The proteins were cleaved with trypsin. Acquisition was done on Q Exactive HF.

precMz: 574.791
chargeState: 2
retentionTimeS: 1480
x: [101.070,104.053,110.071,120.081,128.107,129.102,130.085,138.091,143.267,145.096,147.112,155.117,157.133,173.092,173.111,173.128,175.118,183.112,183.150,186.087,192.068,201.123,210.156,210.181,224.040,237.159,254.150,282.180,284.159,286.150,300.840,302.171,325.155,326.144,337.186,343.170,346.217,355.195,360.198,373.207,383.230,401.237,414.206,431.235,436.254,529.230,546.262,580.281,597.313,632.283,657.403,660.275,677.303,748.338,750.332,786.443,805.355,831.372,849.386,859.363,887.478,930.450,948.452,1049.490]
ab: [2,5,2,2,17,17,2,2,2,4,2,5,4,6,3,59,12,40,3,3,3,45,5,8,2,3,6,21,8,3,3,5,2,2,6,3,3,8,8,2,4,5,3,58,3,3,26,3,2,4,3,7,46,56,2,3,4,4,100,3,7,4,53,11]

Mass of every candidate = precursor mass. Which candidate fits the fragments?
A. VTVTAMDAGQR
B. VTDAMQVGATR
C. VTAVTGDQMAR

Best fit: A
Matches (b and y ions) = 10 for A, 4 for B and 5 for C.

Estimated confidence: 0.99
Matched peaks:
| m/z | ion |
|---|---|
| 175.118 | y1 |
| 360.198 | y3 |
| 431.235 | y4 |
| 546.262 | y5 |
| 677.303 | y6 |
| 748.338 | y7 |
| 849.386 | y8 |
| 948.452 | y9 |
| 201.123 | b2 |
| 401.237 | b4 |
| 286.150 | y2-NH3 |
| 343.170 | y3-NH3 |
| 414.206 | y4-NH3 |
| 529.230 | y5-NH3 |
| 660.275 | y6-NH3 |
| 831.372 | y8-H2O |
| 930.450 | y9-H2O |
| 183.112 | b2-H2O |
| 282.180 | b3-H2O |
| 383.230 | b4-H2O |
| 173.128 | a2 |
| 145.096 | int(TA-CO) |
| 173.092 | int(TA) |
| 186.087 | int(GQ) |
| 284.159 | int(TVT-H2O) |
| 302.171 | int(TVT) |
| 373.207 | int(TVTA) |
| 101.070 | Imm-Q |
| 104.053 | Imm-M |